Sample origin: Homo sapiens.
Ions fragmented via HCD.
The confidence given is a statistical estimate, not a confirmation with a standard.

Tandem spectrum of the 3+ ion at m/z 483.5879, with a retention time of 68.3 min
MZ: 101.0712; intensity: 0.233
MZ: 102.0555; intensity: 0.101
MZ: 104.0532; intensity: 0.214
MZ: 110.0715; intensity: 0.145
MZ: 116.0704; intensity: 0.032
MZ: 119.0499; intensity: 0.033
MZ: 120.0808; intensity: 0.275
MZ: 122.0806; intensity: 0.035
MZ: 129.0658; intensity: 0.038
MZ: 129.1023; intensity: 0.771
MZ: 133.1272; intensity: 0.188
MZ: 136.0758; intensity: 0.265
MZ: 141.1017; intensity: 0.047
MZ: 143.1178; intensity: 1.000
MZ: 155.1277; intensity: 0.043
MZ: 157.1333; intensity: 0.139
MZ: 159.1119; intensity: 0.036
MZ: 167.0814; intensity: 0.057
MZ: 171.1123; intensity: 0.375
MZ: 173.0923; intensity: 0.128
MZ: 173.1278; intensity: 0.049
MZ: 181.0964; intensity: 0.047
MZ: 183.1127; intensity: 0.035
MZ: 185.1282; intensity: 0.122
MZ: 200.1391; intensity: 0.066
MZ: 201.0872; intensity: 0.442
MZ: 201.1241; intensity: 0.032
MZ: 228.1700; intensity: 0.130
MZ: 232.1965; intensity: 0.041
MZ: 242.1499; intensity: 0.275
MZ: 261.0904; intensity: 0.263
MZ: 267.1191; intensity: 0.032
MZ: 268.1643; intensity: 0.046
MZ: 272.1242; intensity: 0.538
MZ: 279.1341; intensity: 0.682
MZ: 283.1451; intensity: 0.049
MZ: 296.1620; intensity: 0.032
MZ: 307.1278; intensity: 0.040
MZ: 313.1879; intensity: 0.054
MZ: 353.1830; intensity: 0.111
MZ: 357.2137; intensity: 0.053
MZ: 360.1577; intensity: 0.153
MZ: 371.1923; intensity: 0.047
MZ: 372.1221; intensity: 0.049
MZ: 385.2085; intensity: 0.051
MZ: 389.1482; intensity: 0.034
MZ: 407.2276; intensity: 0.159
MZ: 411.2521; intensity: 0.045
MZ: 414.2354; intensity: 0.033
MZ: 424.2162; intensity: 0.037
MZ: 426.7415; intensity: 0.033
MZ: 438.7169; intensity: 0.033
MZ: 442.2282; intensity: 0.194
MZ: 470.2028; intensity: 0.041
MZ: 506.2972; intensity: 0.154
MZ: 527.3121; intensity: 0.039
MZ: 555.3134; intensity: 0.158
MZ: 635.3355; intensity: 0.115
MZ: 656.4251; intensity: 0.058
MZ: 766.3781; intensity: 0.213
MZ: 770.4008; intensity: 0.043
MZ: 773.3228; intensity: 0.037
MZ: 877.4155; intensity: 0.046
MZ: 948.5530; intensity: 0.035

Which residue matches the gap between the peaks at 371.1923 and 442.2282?
Measured gap 71.0359 versus residue mass 71.0371: a match to alanine (A).

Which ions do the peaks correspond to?
101.0712: immonium Q; 102.0555: immonium E; 104.0532: immonium M; 136.0758: immonium Y; 143.1178: a2; 157.1333: int. LA-CO; 171.1123: b2; 173.0923: int. AE-CO; 185.1282: int. LA; 201.0872: int. AE; 228.1700: int. VK; 242.1499: b3; 261.0904: int. ME; 272.1242: int. AEA; 279.1341: y2; 313.1879: int. ALQ; 353.1830: b4-H2O; 357.2137: int. EVK; 360.1577: int. MEV; 371.1923: b4; 385.2085: int. LAEA; 389.1482: int. QME; 407.2276: y3; 414.2354: a5; 424.2162: b5-H2O; 438.7169: y7-H2O++; 442.2282: b5; 506.2972: y4; 555.3134: b6; 635.3355: y5; 766.3781: y6; 877.4155: y7-NH3

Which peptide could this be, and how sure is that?
GLAEALQMEVKPY
Estimated confidence: firm

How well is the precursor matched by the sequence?
The calculated m/z is 483.5866, so the error is +2.6 ppm.